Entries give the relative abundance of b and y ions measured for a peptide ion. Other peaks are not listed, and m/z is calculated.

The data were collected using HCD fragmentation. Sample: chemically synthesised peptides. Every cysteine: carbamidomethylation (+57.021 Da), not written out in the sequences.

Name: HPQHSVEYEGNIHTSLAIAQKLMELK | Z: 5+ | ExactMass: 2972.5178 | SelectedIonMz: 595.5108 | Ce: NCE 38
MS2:
147.113 | 1000 <y1>
235.119 | 631 <b2>
250.622 | 423 <b4^2+>
260.197 | 723 <y2>
294.138 | 658 <b5^2+>
343.672 | 153 <b6^2+>
363.178 | 224 <b3>
389.239 | 117 <y3>
408.193 | 398 <b7^2+>
489.725 | 161 <b8^2+>
500.236 | 301 <b4>
520.280 | 383 <y4>
554.246 | 130 <b9^2+>
582.757 | 103 <b10^2+>
587.268 | 196 <b5>
633.364 | 554 <y5>
639.779 | 191 <b11^2+>
686.337 | 104 <b6>
761.459 | 308 <y6>
764.850 | 91 <b13^2+>
815.374 | 258 <b14^2+>
815.379 | 258 <b7>
858.890 | 84 <b15^2+>
905.450 | 147 <b24^3+>
915.432 | 86 <b16^2+>
950.950 | 68 <b17^2+>
960.555 | 285 <y8>
998.548 | 76 <y18^2+>
1144.676 | 95 <y10>

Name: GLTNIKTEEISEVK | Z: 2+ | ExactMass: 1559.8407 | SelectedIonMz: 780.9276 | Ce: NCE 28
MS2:
147.113 | 413 <y1>
171.113 | 184 <b2>
246.181 | 557 <y2>
272.160 | 144 <b3>
375.224 | 68 <y3>
386.203 | 314 <b4>
462.256 | 289 <y4>
493.761 | 30 <b9^2+>
499.287 | 347 <b5>
531.787 | 62 <y9^2+>
575.340 | 168 <y5>
588.330 | 59 <y10^2+>
593.819 | 82 <b11^2+>
627.382 | 30 <b6>
645.351 | 313 <y11^2+>
658.341 | 62 <b12^2+>
695.875 | 801 <y12^2+>
704.383 | 95 <y6>
707.875 | 27 <b13^2+>
728.430 | 100 <b7>
752.417 | 101 <y13^2+>
833.425 | 182 <y7>
857.473 | 85 <b8>
934.473 | 783 <y8>
986.515 | 183 <b9>
1062.568 | 1000 <y9>
1099.599 | 152 <b10>
1175.652 | 208 <y10>
1186.631 | 69 <b11>
1289.695 | 122 <y11>
1315.674 | 260 <b12>
1390.742 | 47 <y12>
1414.742 | 107 <b13>

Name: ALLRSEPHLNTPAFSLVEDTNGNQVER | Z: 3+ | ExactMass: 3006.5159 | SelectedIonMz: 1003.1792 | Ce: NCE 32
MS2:
175.119 | 213 <y1>
304.162 | 81 <y2>
403.230 | 60 <y3>
452.754 | 870 <b8^2+>
454.314 | 61 <b4>
509.296 | 372 <b9^2+>
566.317 | 661 <b10^2+>
616.841 | 485 <b11^2+>
645.331 | 51 <y5>
665.367 | 143 <b12^2+>
670.388 | 770 <b6>
700.886 | 431 <b13^2+>
702.353 | 214 <y6>
767.441 | 238 <b7>
774.420 | 233 <b14^2+>
816.396 | 198 <y7>
817.936 | 228 <b15^2+>
874.478 | 54 <b16^2+>
904.500 | 458 <b8>
917.444 | 644 <y8>
924.012 | 58 <b17^2+>
1017.584 | 245 <b9>
1032.470 | 438 <y9>
1131.627 | 237 <b10>
1161.513 | 1000 <y10>
1232.675 | 277 <b11>
1260.582 | 750 <y11>
1373.666 | 336 <y12>
1460.698 | 426 <y13>
1607.766 | 173 <y14>
1678.803 | 57 <y15>
1775.856 | 406 <y16>
1876.904 | 54 <y17>
1990.947 | 86 <y18>

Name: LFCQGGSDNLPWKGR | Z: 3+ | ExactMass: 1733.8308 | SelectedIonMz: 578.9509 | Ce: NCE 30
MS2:
175.119 | 40 <y1>
232.140 | 216 <y2>
261.160 | 206 <b2>
322.187 | 157 <y5^2+>
360.235 | 90 <y3>
378.729 | 20 <y6^2+>
421.190 | 107 <b3>
435.751 | 62 <y7^2+>
493.264 | 35 <y8^2+>
536.780 | 72 <y9^2+>
546.315 | 96 <y4>
549.249 | 6 <b4>
565.291 | 112 <y10^2+>
593.802 | 691 <y11^2+>
643.367 | 1000 <y5>
657.831 | 236 <y12^2+>
737.846 | 600 <y13^2+>
756.452 | 77 <y6>
811.381 | 111 <y14^2+>
870.494 | 99 <y7>
979.394 | 23 <b9>
985.521 | 33 <y8>
1072.553 | 23 <y9>
1129.575 | 40 <y10>
1186.596 | 152 <y11>
1314.655 | 7 <y12>

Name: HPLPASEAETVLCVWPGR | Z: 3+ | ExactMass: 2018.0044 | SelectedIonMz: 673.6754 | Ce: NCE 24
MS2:
175.119 | 112 <y1>
329.193 | 1000 <y3>
444.231 | 195 <y7^2+>
515.273 | 768 <y4>
517.251 | 411 <b10^2+>
566.785 | 476 <b11^2+>
614.341 | 573 <y5>
623.327 | 450 <b12^2+>
644.329 | 93 <y11^2+>
703.343 | 70 <b13^2+>
774.372 | 951 <y6>
803.405 | 232 <b8>
887.456 | 815 <y7>
932.447 | 109 <b9>
1033.495 | 328 <b10>
1087.572 | 91 <y9>
1132.563 | 282 <b11>

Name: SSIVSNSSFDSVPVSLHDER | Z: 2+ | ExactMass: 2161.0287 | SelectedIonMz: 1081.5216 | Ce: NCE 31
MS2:
175.071 | 21 <b2>
175.119 | 96 <y1>
288.155 | 214 <b3>
304.162 | 250 <y2>
387.224 | 83 <b4>
419.188 | 88 <y3>
474.256 | 33 <b5>
556.247 | 125 <y4>
669.331 | 50 <y5>
675.331 | 45 <b7>
756.363 | 172 <y6>
952.485 | 1000 <y8>
1051.553 | 82 <y9>
1138.585 | 186 <y10>
1253.612 | 144 <y11>
1400.680 | 87 <y12>
1487.713 | 121 <y13>
1574.745 | 79 <y14>
1688.787 | 37 <y15>
1775.819 | 81 <y16>
1874.888 | 29 <y17>

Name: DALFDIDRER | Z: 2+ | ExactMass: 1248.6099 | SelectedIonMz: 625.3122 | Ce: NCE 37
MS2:
175.119 | 481 <y1>
187.071 | 497 <b2>
300.155 | 316 <b3>
304.162 | 181 <y2>
344.690 | 1000 <y5^2+>
402.204 | 83 <y6^2+>
447.224 | 46 <b4>
460.263 | 285 <y3>
475.738 | 218 <y7^2+>
532.280 | 261 <y8^2+>
562.251 | 46 <b5>
567.799 | 814 <y9^2+>
575.290 | 43 <y4>
675.335 | 31 <b6>
688.374 | 80 <y5>
803.401 | 90 <y6>
946.463 | 50 <b8>
950.469 | 73 <y7>
1063.553 | 13 <y8>
1075.505 | 68 <b9>

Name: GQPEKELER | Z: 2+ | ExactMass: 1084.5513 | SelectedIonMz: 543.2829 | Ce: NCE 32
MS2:
175.119 | 110 <y1>
186.087 | 305 <b2>
304.162 | 17 <y2>
337.695 | 23 <y5^2+>
417.246 | 44 <y3>
450.743 | 1000 <y7^2+>
546.288 | 80 <y4>
674.383 | 174 <y5>
803.426 | 92 <y6>
900.479 | 776 <y7>

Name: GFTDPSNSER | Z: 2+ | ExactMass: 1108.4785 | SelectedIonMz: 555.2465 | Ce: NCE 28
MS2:
175.119 | 37 <y1>
205.097 | 324 <b2>
304.162 | 12 <y2>
306.145 | 108 <b3>
345.164 | 406 <y6^2+>
391.194 | 41 <y3>
402.678 | 58 <y7^2+>
421.172 | 67 <b4>
453.202 | 64 <y8^2+>
505.237 | 22 <y4>
518.225 | 38 <b5>
526.736 | 18 <y9^2+>
592.269 | 64 <y5>
689.321 | 1000 <y6>
804.348 | 235 <y7>
905.396 | 240 <y8>

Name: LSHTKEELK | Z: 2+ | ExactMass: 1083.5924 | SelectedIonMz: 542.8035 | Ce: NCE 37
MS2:
147.113 | 1000 <y1>
201.123 | 121 <b2>
260.197 | 668 <y2>
338.182 | 237 <b3>
389.239 | 115 <y3>
439.230 | 105 <b4>
442.745 | 663 <y7^2+>
486.261 | 536 <y8^2+>
518.282 | 175 <y4>
567.325 | 36 <b5>
646.377 | 249 <y5>
696.367 | 78 <b6>
747.425 | 734 <y6>
884.484 | 168 <y7>
938.494 | 103 <b8>
971.516 | 119 <y8>

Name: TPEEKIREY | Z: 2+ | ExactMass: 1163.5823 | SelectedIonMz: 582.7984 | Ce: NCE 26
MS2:
182.081 | 14 <y1>
199.108 | 122 <b2>
311.124 | 10 <y2>
328.150 | 108 <b3>
354.706 | 6 <y5^2+>
419.227 | 25 <y6^2+>
427.740 | 40 <b7^2+>
457.193 | 103 <b4>
467.225 | 119 <y3>
483.748 | 263 <y7^2+>
492.261 | 176 <b8^2+>
532.275 | 1000 <y8^2+>
580.309 | 219 <y4>
585.288 | 84 <b5>
698.372 | 62 <b6>
708.404 | 178 <y5>
837.446 | 268 <y6>
854.473 | 24 <b7>
966.489 | 234 <y7>
1063.542 | 25 <y8>

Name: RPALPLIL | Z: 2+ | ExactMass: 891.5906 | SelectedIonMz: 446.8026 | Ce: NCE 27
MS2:
132.102 | 352 <y1>
245.186 | 132 <y2>
268.171 | 192 <b5^2+>
324.713 | 23 <b6^2+>
381.255 | 34 <b7^2+>
438.282 | 115 <b4>
455.323 | 15 <y4>
648.419 | 1000 <b6>
761.503 | 338 <b7>

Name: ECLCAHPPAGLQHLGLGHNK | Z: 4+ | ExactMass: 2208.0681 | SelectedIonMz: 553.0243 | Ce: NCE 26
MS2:
147.113 | 61 <y1>
261.156 | 28 <y2>
290.081 | 58 <b2>
386.149 | 20 <b6^2+>
438.246 | 26 <y8^2+>
455.236 | 30 <y4>
480.269 | 120 <y14^3+>
525.955 | 125 <y15^3+>
549.634 | 223 <y16^3+>
602.978 | 1000 <y17^3+>
625.342 | 171 <y6>
640.672 | 866 <y18^3+>
671.373 | 76 <y13^2+>
688.328 | 26 <b19^3+>
694.016 | 54 <y19^3+>
719.899 | 581 <y14^2+>
738.426 | 62 <y7>
788.429 | 20 <y15^2+>
875.485 | 25 <y8>

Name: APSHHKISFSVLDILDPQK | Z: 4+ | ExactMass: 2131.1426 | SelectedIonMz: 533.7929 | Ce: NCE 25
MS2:
147.113 | 29 <y1>
169.097 | 11 <b2>
275.171 | 11 <y2>
300.671 | 47 <y5^2+>
357.213 | 53 <y6^2+>
372.224 | 322 <y3>
386.217 | 13 <b7^2+>
414.727 | 16 <y7^2+>
471.269 | 25 <y8^2+>
473.917 | 101 <b13^3+>
487.251 | 288 <y4>
546.783 | 130 <b10^2+>
596.317 | 556 <b11^2+>
600.335 | 453 <y5>
652.859 | 144 <b12^2+>
710.373 | 1000 <b13^2+>
713.419 | 113 <y6>
766.915 | 306 <b14^2+>
771.426 | 17 <b7>
828.446 | 234 <y7>
880.970 | 33 <b16^2+>
941.530 | 22 <y8>